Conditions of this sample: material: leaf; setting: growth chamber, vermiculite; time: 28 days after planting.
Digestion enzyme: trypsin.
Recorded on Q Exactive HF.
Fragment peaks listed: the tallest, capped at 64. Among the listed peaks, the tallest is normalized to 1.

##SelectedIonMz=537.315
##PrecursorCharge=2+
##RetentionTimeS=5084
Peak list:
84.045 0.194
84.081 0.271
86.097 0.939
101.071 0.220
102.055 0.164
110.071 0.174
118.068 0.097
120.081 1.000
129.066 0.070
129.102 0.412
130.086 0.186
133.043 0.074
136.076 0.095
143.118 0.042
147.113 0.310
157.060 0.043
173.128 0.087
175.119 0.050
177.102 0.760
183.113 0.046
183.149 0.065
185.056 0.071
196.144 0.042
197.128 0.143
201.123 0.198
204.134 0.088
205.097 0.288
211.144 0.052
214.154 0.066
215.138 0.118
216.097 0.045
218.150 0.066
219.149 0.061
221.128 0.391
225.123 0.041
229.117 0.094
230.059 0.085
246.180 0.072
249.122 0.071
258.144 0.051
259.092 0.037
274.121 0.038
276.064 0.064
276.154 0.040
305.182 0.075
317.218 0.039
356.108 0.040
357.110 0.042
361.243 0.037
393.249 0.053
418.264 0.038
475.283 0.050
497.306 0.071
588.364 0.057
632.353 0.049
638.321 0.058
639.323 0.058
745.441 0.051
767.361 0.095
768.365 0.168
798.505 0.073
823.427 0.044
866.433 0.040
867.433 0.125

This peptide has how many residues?
Number of residues: 10.

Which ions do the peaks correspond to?
- 147.113: y1 +K
- 204.134: y2 +G
- 305.182: y3 +T
- 418.264: y4 +L
- 632.353: y6 +DV
- 745.441: y7 +L
- 201.123: b2 +LS
- 129.102: y1-18
- 130.086: y1-17
- 183.113: b2-18
- 173.128: a2
- 84.045: Q-17 immonium
- 84.081: K-17 immonium
- 86.097: L/I immonium
- 101.071: Q immonium

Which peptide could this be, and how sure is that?
#1 LSQLDVLTGK [0.99]

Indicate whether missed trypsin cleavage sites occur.
No.

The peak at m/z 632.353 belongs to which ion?
The peak at m/z 632.353 belongs to y6, i.e. the last 6 residues (DVLTGK), charge 1+.